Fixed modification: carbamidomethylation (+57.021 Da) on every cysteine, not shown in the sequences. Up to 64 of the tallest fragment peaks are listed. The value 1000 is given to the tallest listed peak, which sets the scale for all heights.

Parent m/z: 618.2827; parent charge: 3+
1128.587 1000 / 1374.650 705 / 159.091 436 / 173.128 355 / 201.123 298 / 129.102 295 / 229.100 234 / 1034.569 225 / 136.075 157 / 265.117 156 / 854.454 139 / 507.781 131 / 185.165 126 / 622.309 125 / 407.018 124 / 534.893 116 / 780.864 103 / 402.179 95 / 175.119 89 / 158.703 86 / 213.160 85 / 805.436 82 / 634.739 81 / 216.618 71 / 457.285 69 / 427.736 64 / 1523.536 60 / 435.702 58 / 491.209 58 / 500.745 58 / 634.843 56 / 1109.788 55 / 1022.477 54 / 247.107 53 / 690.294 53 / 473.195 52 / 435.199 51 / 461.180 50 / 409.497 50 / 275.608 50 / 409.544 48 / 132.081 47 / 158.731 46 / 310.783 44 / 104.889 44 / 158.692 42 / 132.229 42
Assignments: 457.285 is y4; 1128.587 is y10; 622.309 is y11^2+; 1374.650 is y12; 780.864 is y13^2+; 129.102 is y1-H2O; 461.180 is b3-H2O; 265.117 is a2; 136.075 is imm Y; 159.091 is imm W
Peptide matches:
- EYWMDPEGEMKPGRK 90%
Formula: C81H121N21O25S2
Calculated mass: 1851.8284 Da
Mass error: -1.1 ppm
Share of listed intensity explained: 47%
Bond coverage: 5 of 14
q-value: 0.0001
Taxon: Homo sapiens
Neutral mass: 1851.826 Da
Residues whose order the peaks leave open: E1-Y2, P6-K11, P12-K15

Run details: Material from Homo sapiens was analysed. Sample details: strain: HCT116; material: cells; treatment: DSP crosslinking; extract: immunoprecipitation, on-bead tryptic digest. Peptides were generated by digestion with trypsin. Instrument: Q Exactive Plus. The software merged each recognised isotope cluster into one peak at charge 1.